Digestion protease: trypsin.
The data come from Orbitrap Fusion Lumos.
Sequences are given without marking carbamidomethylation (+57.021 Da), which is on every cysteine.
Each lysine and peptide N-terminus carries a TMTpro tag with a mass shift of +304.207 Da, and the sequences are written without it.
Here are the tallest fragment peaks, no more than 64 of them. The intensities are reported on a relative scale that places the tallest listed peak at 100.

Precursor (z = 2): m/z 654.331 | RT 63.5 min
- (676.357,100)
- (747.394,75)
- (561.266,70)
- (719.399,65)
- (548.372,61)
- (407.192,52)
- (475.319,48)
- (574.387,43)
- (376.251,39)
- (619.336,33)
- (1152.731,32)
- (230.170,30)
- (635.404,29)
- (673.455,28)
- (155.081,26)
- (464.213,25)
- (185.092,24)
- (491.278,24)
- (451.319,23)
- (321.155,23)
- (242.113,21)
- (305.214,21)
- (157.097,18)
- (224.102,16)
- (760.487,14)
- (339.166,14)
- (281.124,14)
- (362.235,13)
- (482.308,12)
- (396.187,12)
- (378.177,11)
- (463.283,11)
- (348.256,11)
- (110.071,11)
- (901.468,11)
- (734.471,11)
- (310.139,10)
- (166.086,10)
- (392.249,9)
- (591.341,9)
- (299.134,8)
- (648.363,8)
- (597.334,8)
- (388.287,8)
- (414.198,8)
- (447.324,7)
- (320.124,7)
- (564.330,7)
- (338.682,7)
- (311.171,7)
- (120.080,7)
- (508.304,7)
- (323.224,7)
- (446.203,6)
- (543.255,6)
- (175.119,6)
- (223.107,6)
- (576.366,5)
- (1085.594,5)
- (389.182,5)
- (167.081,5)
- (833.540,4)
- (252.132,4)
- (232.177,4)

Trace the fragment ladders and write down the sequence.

The precursor sits at m/z 654.331 with charge 2+, so the neutral mass is 1306.647 Da.

y series, C-terminal end first, starting from the mass of water plus a proton (19.018):
y1 166.086: +147.068 = F
y2 223.107: +57.021 = G
y3 310.139: +87.032 = S
y4 407.192: +97.053 = P
y5 464.213: +57.021 = G
y6 561.266: +97.053 = P
Step from the final y ion to the whole peptide (MH+): 746.39 = an open gap

Start at 1.007 (a proton) and follow the b series from the N-terminus:
b1 362.235: +361.228 = G with the terminal +304.21
b2 491.278: +129.043 = E
b3 619.336: +128.058 = Q
b4 676.357: +57.021 = G
b5 747.394: +71.037 = A
b7 901.468: +154.074 = a gap that may be G + P (this step gives no order)

The matching peptide is GEQGAPGPSGF; 1306.648 Da is its calculated mass.

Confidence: firm
Explained peaks:
| m/z | ion |
|---|---|
| 676.36 | b4+ |
| 747.39 | b5+ |
| 561.27 | y6+ |
| 719.40 | a5+ |
| 407.19 | y4+ |
| 619.34 | b3+ |
| 464.21 | y5+ |
| 491.28 | b2+ |
| 242.11 | internal GPS |
| 305.21 | cleaved tag |
| 224.10 | internal GPS-H2O |
| 339.17 | internal PGPS |
| 362.24 | b1+ |
| 396.19 | internal PGPSG |
| 463.28 | a2+ |
| 901.47 | b7+ |
| 310.14 | y3+ |
| 166.09 | y1+ |
| 591.34 | a3+ |
| 299.13 | internal GPSG |
| 648.36 | a4+ |
| 120.08 | immonium F |
| 446.20 | y5-H2O+ |
| 543.26 | y6-H2O+ |
| 223.11 | y2+ |
| 389.18 | y4-H2O+ |
| 252.13 | internal PGP |